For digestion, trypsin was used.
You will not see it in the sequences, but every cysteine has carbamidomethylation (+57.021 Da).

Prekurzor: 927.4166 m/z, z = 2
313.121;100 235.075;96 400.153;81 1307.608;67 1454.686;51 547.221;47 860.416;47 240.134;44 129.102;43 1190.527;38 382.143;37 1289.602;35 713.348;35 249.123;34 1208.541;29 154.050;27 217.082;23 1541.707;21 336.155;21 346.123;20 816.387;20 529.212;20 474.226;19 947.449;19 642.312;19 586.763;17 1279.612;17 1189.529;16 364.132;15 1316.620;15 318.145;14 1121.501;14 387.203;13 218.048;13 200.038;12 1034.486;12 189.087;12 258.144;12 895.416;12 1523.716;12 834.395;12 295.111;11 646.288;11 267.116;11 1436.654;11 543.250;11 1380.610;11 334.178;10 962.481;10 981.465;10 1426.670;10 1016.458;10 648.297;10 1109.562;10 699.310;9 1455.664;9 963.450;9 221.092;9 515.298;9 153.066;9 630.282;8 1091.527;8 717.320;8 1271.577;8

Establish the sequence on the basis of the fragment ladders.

A neutral mass of 1852.819 Da follows from the precursor at m/z 927.4166 with charge 2+.

y series, C-terminal residue first, counted from water plus a proton (19.018):
y2 313.121: +294.103 = a gap, perhaps F + M(+15.99), or M + Y
y3 400.153: +87.032 = S
y4 547.221: +147.068 = F
y5 646.288: +99.067 = V
y ion 1380.610: +734.322 = a gap that this step does not resolve
Step from the last y ion to MH+: 473.22 = a gap that this step does not resolve

b series from the N-terminal end, starting value H+ (1.007):
b2 217.082: +216.075 = a gap, perhaps D + T, or E + S
b3 346.123: +129.041 = E
b4 474.226: +128.103 = K
b6 642.312: +168.086 = a gap, perhaps A + P
b7 713.348: +71.036 = A
b8 860.416: +147.068 = F
b9 947.449: +87.033 = S
b10 1034.486: +87.037 = S
b11 1121.501: +87.015 = S
b12 1208.541: +87.040 = S
b13 1307.608: +99.067 = V
b14 1454.686: +147.078 = F
b15 1541.707: +87.021 = S
Remaining mass between the last b ion and MH+ - H2O: 294.11 = a gap, perhaps F + M(+15.99), or M + Y

From these steps alone: [216.075]EK[168.086]AFSSSSVFS[294.103].

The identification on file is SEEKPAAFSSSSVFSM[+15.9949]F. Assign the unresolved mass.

Gap 216.075 -> SE (216.075)
Gap 168.086 -> PA (168.090)
Gap 294.103 -> M[+15.9949]F (294.104)
The whole peptide comes to 1852.819 Da, against 1852.819 measured.

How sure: high
Peak identities: 189.087: a2 | 217.082: b2 | 235.075: int SM[+15.9949] | 240.134: int PAA | 249.123: y2-CH4SO | 258.144: int EK | 295.111: y2-H2O | 313.121: y2 | 334.178: int SVF | 336.155: y3-CH4SO | 346.123: b3 | 382.143: y3-H2O | 387.203: int PAAF | 400.153: y3 | 474.226: b4 | 529.212: y4-H2O | 547.221: y4 | 642.312: b6 | 646.288: y5 | 713.348: b7 | 860.416: b8 | 895.416: p-CH4SO++ | 947.449: b9 | 1016.458: b10-H2O | 1034.486: b10 | 1121.501: b11 | 1190.527: b12-H2O | 1208.541: b12 | 1279.612: a13 | 1289.602: b13-H2O | 1307.608: b13 | 1316.620: y13-CH4SO | 1380.610: y13 | 1436.654: b14-H2O | 1454.686: b14 | 1523.716: b15-H2O | 1541.707: b15